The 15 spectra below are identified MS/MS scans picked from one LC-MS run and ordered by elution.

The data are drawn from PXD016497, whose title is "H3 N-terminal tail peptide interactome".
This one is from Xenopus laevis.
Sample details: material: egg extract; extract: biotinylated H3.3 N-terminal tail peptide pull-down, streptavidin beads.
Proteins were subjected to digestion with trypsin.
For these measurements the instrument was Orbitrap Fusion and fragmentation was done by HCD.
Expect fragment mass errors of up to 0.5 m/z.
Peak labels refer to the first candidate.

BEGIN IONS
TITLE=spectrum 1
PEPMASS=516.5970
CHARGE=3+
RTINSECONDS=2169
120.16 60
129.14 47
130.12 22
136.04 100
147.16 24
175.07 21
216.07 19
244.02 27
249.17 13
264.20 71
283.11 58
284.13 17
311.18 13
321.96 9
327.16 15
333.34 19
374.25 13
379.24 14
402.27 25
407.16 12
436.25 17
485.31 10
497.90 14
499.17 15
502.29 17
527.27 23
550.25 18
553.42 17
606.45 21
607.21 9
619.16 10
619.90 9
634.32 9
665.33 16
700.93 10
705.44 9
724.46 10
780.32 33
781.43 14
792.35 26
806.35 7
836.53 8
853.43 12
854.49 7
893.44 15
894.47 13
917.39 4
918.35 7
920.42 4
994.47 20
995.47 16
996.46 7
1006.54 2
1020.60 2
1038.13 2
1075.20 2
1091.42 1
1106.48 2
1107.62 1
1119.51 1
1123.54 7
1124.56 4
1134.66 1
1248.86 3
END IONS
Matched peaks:
imm F 120.16
y1-H2O 129.14
imm Y 136.04
y1 147.16
a2 283.11
b2 311.18
y5++ 333.34
y3 374.25
b3-H2O or y10-H2O+++ 407.16
y4-NH3 485.31
y8++ 497.90
y4 502.29
y9-H2O++ 553.42
y10++ 619.16
y5 665.33
y11++ 700.93
y6 780.32
y6 13C 781.43
y7 893.44
y8 994.47
y8 13C 995.47
y9 1123.54
y9 13C 1124.56
First choice: FYNETIDYKNLK
Confidence in the match: confident, 99%
Lower-ranked matches: none
Elemental formula: C72H106N16O22; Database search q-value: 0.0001; Observed mass: 1546.769 Da

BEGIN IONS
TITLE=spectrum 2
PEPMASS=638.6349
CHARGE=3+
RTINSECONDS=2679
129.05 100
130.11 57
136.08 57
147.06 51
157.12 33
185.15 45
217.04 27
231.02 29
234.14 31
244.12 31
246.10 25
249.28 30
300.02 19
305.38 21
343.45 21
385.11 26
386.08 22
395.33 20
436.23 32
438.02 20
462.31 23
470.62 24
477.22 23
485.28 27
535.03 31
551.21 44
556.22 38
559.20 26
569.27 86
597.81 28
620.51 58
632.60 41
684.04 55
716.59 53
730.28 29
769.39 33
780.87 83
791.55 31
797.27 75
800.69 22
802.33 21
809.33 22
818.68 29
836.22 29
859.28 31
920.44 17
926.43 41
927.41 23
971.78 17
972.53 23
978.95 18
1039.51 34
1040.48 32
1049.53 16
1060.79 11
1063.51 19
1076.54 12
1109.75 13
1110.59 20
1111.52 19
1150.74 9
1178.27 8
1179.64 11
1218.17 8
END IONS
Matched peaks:
y1-H2O 129.05
y1 147.06
y2-NH3 231.02
y3 385.11
b9++ 438.02
y10++ 556.22
b11++ 559.20
y5 569.27
y11++ 620.51
prec-H2O+++ 632.60
y7 797.27
y8 926.43
y8 13C 927.41
y9 1039.51
y10 1110.59
First choice: AAIDSCNEALEIDPSHTK
Confidence in the match: confident, 98%
Lower-ranked matches: none
Elemental formula: C79H128N22O31S; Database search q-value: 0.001; Observed mass: 1912.883 Da

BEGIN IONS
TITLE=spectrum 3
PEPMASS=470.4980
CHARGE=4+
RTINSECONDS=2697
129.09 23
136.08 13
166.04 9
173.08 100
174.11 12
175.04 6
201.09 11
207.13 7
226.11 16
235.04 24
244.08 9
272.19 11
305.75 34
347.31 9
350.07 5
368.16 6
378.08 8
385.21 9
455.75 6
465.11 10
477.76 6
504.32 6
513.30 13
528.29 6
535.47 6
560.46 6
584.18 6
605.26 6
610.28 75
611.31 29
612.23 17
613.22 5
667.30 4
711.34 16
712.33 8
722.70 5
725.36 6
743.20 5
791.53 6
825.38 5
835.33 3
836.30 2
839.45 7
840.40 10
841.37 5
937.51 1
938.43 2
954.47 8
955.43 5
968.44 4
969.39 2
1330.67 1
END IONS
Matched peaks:
a2 173.08
b2 201.09
y2 272.19
y5++ 305.75
y3-NH3 368.16
y3 385.21
y8++ 477.76
y4 513.30
y14+++ 560.46
y5 610.28
y5 13C 611.31
y6 711.34
y6 13C 712.33
y12++ 722.70
y13++ 791.53
y7 839.45
y14++ 840.40
y8 954.47
y8 13C 955.43
First choice: SLPHDDFIDKTPQLPR
Confidence in the match: confident, 99%
Lower-ranked matches: none
Elemental formula: C84H131N23O26; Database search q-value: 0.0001; Observed mass: 1877.963 Da

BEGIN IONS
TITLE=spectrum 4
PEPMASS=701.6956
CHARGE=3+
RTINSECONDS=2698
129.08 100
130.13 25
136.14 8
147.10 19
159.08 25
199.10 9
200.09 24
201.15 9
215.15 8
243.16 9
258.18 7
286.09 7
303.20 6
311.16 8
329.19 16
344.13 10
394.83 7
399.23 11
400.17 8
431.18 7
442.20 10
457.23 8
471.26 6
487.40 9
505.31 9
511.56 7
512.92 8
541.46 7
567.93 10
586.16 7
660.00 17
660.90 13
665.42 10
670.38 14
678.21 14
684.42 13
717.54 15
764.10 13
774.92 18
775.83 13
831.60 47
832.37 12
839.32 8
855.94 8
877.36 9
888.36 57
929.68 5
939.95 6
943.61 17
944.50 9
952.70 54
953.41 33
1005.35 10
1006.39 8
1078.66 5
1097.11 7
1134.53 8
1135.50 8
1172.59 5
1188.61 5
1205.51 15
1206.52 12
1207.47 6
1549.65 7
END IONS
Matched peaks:
y1-H2O 129.08
y1 147.10
b2 200.09
b3-H2O 311.16
b3 329.19
y4-NH3 431.18
b4 442.20
y5 505.31
y10++ 567.93
y12++ 660.00
b6 670.38
y18+++ 678.21
y13++ 717.54
y14++ 774.92
y15++ 831.60
y8 or b16++ 877.36
y16++ 888.36
y17-H2O++ 943.61
y17++ 952.70
y9 1005.35
y10 1134.53
y11-NH3 1188.61
y11 1205.51
y11 13C 1206.52
First choice: AKELIDDIAEQSERGPGFK
Confidence in the match: confident, 99%
Lower-ranked matches: none
Elemental formula: C91H147N25O32; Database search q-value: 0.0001; Observed mass: 2102.065 Da

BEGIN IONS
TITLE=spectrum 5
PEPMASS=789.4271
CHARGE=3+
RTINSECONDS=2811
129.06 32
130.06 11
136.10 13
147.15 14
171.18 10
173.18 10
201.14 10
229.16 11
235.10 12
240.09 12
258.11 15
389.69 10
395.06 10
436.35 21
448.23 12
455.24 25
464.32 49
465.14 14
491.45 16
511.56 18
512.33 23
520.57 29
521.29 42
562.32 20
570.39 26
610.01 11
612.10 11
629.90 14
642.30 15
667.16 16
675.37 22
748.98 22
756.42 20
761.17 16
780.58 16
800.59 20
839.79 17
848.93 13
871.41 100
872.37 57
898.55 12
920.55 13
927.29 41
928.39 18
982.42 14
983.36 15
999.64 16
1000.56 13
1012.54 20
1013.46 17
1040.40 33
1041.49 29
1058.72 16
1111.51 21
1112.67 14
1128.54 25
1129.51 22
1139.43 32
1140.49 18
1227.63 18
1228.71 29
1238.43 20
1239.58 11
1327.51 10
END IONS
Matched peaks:
y1-H2O 129.06
y1 147.15
y8++ 436.35
y4 448.23
b8++ 464.32
b9++ 520.57
b10++ 570.39
y6 or b12-H2O++ 675.37
y8 871.41
y8 13C 872.37
b8 927.29
b8 13C 928.39
y9-NH3 982.42
b9 1040.40
y10 1128.54
y10 13C 1129.51
b10 1139.43
b10 13C 1140.49
y11 1227.63
b11 1238.43
b11 13C 1239.58
First choice: QDRPQSTNIVVEQPVVQSTLK
Confidence in the match: fairly confident, 90%
Lower-ranked matches: none
Elemental formula: C101H172N30O35; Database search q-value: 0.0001; Observed mass: 2365.259 Da

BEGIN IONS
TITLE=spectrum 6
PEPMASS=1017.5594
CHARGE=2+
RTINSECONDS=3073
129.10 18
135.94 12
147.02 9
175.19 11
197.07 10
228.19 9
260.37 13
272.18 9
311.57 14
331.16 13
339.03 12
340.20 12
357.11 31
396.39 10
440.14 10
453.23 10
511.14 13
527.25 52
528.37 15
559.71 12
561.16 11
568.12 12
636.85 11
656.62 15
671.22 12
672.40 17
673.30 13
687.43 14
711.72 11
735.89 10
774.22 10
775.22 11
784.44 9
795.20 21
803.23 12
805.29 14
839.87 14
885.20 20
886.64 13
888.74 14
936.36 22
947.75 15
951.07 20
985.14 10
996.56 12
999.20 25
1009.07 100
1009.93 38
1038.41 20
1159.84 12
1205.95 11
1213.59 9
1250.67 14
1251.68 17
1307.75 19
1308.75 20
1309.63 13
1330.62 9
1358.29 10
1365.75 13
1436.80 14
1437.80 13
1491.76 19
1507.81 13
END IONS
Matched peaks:
y1-H2O 129.10
y1 147.02
b2 228.19
y3 331.16
b3 357.11
b4-NH3 453.23
y5 527.25
y5 13C 528.37
b7 784.44
y12 1250.67
y13 1307.75
y14 1436.80
y14 13C 1437.80
b14 1507.81
First choice: QVEIKEGPVPVSEDPVAIK
Confidence in the match: confident, 99%
Lower-ranked matches: none
Elemental formula: C91H152N22O30; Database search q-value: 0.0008; Observed mass: 2033.104 Da

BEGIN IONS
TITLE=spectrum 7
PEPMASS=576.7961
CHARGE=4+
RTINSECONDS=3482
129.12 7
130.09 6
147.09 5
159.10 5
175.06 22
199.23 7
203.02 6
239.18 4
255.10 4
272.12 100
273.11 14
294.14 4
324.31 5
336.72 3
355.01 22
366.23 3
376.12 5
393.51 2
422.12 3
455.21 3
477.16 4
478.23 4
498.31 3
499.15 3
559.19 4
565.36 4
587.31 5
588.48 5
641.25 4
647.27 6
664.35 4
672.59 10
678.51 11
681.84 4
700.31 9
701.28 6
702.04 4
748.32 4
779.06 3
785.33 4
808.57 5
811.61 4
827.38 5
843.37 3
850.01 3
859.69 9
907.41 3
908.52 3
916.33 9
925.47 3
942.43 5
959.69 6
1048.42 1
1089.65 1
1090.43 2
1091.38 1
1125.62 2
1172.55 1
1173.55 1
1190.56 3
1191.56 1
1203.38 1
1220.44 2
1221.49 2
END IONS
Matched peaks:
y1 175.06
b2 203.02
y2-NH3 255.10
y2 272.12
b5++ 294.14
a5 559.19
b5 587.31
y5 647.27
b11++ 664.35
b17+++ 678.51
y11++ 681.84
b6 700.31
y6 748.32
b13++ 779.06
y14++ 859.69
b8-NH3 925.47
b8 942.43
b9 1089.65
b10-H2O 1172.55
b10 1190.56
b10 13C 1191.56
First choice: DSIDRLIEFTHTKTPYDPR
Confidence in the match: confident, 99%
Lower-ranked matches: none
Elemental formula: C102H158N28O33; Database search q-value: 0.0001; Observed mass: 2303.155 Da

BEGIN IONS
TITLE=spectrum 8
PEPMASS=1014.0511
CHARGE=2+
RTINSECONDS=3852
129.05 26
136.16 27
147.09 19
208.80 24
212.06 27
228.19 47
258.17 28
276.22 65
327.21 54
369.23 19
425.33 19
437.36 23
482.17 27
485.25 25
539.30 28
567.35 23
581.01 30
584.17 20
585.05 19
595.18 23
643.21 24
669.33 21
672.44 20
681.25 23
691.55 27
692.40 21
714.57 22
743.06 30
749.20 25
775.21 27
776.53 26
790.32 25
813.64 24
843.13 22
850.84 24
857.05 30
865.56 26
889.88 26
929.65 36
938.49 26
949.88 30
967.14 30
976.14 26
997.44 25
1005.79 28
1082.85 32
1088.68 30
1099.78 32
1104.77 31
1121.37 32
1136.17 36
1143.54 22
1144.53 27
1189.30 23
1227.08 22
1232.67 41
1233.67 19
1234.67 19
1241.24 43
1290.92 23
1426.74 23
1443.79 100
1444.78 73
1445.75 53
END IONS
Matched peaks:
b2 228.19
y2-H2O 258.17
y2 276.22
b3 327.21
a5 485.25
b6-NH3 567.35
b6 584.17
b7 681.25
y7 790.32
y11 1232.67
y11 13C 1233.67
y13-NH3 1426.74
y13 1443.79
y13 13C 1444.78
First choice: LNVADAPNPVVFVATKDTR
Confidence in the match: fairly confident, 90%
Lower-ranked matches: none
Elemental formula: C90H147N25O28; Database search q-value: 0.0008; Observed mass: 2026.088 Da

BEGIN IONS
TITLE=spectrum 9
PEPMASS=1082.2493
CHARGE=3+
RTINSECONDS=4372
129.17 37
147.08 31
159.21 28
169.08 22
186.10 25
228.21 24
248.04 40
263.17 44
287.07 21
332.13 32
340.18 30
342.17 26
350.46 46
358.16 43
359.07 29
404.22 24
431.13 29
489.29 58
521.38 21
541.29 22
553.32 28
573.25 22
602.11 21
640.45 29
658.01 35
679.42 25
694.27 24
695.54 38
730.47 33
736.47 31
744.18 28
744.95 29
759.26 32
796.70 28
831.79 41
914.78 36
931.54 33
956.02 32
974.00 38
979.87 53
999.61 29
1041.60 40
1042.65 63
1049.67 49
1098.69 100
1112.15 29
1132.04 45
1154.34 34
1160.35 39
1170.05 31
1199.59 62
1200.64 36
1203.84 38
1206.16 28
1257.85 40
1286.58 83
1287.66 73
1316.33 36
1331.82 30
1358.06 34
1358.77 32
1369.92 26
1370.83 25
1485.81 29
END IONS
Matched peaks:
y1-H2O 129.17
y1 147.08
y2 248.04
b2 263.17
b3-H2O 332.13
b4-H2O 431.13
y4 489.29
y9++ 521.38
y5 602.11
y13++ 679.42
y6 730.47
b14++ 744.95
y18++ 914.78
b19++ 979.87
y20-H2O++ 999.61
y9 1041.60
y10 1098.69
y11 1199.59
y11 13C 1200.64
y12 1286.58
y12 13C 1287.66
y13 1358.06
b27-H2O++ 1369.92
y14 1485.81
First choice: MMSVVQTKPVQTSAITGQASTGPLTQIIQTK
Confidence in the match: confident, 99%
Lower-ranked matches: none
Elemental formula: C139H242N38O46S2; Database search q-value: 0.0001; Observed mass: 3243.726 Da

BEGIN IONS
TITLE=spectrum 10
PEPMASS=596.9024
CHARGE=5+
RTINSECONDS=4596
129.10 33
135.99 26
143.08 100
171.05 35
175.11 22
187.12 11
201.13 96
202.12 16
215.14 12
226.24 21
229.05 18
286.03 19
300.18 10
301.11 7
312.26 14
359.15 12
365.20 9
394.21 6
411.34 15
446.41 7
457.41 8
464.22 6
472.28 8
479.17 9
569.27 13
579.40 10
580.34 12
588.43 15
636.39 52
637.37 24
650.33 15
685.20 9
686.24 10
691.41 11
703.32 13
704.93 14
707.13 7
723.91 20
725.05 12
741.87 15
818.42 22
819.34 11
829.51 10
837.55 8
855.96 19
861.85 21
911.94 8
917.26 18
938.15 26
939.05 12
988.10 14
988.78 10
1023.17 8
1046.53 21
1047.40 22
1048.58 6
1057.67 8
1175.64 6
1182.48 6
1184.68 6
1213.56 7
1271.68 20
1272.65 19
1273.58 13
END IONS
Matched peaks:
imm Y 135.99
a2 143.08
b2 171.05
y1 175.11
b3 286.03
y2 312.26
y3-NH3 394.21
y3 411.34
y10++ 636.39
y5 703.32
y17+++ 704.93
y6 818.42
y6 13C 819.34
y7 917.26
y16++ 988.10
y8 1046.53
y10 1271.68
y10 13C 1272.65
First choice: GLDIENVQHVINYDVPKEVDEYVHR
Confidence in the match: confident, 99%
Lower-ranked matches: none
Elemental formula: C132H202N36O43; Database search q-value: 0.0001; Observed mass: 2979.476 Da

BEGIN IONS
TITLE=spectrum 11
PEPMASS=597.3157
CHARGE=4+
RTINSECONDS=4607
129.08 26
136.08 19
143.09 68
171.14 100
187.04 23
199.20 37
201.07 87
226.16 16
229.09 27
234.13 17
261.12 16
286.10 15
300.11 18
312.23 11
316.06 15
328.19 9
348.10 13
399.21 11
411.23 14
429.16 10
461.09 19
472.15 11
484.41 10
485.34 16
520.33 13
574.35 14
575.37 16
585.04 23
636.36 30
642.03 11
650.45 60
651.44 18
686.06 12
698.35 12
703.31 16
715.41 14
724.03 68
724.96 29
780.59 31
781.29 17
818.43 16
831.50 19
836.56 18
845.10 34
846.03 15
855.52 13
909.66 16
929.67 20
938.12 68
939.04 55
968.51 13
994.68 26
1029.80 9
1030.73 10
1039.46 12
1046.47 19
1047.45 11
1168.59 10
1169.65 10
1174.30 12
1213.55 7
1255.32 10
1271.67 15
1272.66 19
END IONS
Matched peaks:
y1-H2O 129.08
a2 171.14
b2 199.20
y2 234.13
a3 300.11
b3 328.19
y3 348.10
b4 399.21
y4 461.09
y9++ 520.33
y5 574.35
y10++ 585.04
y11++ 650.45
b7 698.35
y6 703.31
y12++ 724.03
y13++ 780.59
y7 831.50
y14++ 845.10
y15++ 909.66
y16++ 938.12
y8 968.51
y17++ 994.68
y9 1039.46
y10 1168.59
First choice: VVEALGEELFMEAHKEILNSK
Confidence in the match: confident, 99%
Lower-ranked matches: none
Elemental formula: C106H172N26O34S; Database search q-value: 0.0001; Observed mass: 2385.234 Da

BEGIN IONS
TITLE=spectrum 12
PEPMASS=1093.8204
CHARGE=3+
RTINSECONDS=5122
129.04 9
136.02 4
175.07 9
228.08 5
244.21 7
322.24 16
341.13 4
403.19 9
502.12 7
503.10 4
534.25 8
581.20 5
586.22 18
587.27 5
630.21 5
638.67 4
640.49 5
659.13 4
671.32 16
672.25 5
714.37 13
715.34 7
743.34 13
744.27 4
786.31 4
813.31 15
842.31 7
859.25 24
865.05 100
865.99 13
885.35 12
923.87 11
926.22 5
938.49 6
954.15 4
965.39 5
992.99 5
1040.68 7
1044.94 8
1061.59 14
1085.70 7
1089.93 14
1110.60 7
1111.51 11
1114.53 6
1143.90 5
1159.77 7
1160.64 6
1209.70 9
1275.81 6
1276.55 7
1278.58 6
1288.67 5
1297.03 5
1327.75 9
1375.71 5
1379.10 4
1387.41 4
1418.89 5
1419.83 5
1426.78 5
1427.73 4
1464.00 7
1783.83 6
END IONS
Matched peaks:
imm Y 136.02
y1 175.07
b2 228.08
y2 322.24
y4 534.25
y5 671.32
y5 13C 672.25
b7-NH3 714.37
b7-NH3 13C 715.34
y6 786.31
y7 885.35
y19++ 1110.60
y10 1276.55
y11 1375.71
y25++ 1418.89
First choice: LNSEGDDTEVVGEEEDVSVYDIVDHPDFR
Confidence in the match: fairly confident, 90%
Lower-ranked matches: none
Elemental formula: C139H207N35O57; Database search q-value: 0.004; Observed mass: 3278.439 Da

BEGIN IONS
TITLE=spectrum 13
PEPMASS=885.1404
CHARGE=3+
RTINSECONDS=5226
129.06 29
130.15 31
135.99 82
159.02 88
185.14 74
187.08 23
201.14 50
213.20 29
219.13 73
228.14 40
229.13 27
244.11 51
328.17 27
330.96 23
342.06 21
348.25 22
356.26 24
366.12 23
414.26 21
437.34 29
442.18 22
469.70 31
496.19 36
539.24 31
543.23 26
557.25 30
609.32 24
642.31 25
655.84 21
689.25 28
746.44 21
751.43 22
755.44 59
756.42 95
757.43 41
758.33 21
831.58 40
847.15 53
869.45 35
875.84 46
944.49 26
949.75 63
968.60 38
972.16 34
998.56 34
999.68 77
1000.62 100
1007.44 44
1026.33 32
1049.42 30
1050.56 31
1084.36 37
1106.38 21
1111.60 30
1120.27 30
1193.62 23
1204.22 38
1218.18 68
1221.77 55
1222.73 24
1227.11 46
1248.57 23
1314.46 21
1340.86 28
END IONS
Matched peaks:
a2 187.08
b3 328.17
y3-H2O or a4 414.26
b4 442.18
y4-NH3 543.23
y5-NH3 642.31
y6 or b7 756.42
y7 869.45
y17++ or b18++ 949.75
y8 998.56
y19++ 1049.42
y20++ 1106.38
y9 1111.60
b13 1314.46
First choice: VDINNVTSLDSGVDIIEIPVKQER
Confidence in the match: fairly confident, 90%
Lower-ranked matches: none
Elemental formula: C114H193N31O41; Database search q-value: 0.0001; Observed mass: 2652.399 Da

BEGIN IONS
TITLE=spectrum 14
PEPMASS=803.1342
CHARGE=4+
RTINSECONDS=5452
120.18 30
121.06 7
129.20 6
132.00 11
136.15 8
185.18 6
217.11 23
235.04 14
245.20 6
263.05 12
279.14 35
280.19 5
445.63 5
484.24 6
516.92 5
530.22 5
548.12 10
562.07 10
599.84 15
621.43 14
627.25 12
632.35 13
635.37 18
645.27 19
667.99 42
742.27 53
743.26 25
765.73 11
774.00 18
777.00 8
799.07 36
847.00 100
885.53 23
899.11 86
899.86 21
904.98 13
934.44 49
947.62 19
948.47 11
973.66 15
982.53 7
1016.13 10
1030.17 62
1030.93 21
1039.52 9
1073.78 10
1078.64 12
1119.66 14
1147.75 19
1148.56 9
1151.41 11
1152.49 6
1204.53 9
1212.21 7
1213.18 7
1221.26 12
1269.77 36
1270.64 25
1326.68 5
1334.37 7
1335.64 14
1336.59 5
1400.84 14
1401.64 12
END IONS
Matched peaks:
imm F 120.18
y1 132.00
imm Y 136.15
a2 235.04
b2-H2O 245.20
b2 263.05
y2 279.14
b17++ 904.98
b26+++ 934.44
b18++ 973.66
y17-H2O++ 982.53
b19++ 1030.17
b20++ 1078.64
y10 1151.41
y10 13C 1152.49
b23++ 1204.53
b25-H2O++ 1334.37
b26++ 1400.84
First choice: FDPFGPIGSGRPRPDPDHLPPPGYDDMFL
Confidence in the match: fairly confident, 90%
Lower-ranked matches: none
Elemental formula: C148H209N37O42S; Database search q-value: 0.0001; Observed mass: 3208.508 Da

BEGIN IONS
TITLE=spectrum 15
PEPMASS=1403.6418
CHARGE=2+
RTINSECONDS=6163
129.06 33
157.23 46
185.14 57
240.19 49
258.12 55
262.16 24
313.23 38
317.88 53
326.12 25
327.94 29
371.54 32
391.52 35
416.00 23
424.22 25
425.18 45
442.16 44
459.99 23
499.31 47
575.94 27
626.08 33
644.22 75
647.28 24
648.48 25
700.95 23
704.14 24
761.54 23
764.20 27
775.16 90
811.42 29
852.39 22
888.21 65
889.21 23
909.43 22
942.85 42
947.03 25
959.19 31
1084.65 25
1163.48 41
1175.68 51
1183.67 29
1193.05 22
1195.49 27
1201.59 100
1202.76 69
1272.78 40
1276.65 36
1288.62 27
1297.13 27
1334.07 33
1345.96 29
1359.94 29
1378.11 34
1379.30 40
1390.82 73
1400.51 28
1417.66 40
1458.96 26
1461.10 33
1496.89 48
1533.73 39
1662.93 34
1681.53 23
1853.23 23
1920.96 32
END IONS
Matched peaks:
a2 157.23
b2 185.14
b4-H2O 424.22
b4-NH3 425.18
b4 442.16
b6 644.22
b7 775.16
y11 1201.59
y11 13C 1202.76
y12 1288.62
y13 1417.66
First choice: AIEQSDMLQEEDESPRSVLEEMGLA
Confidence in the match: fairly confident, 90%
Lower-ranked matches: none
Elemental formula: C115H188N30O47S2; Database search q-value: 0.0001; Observed mass: 2805.269 Da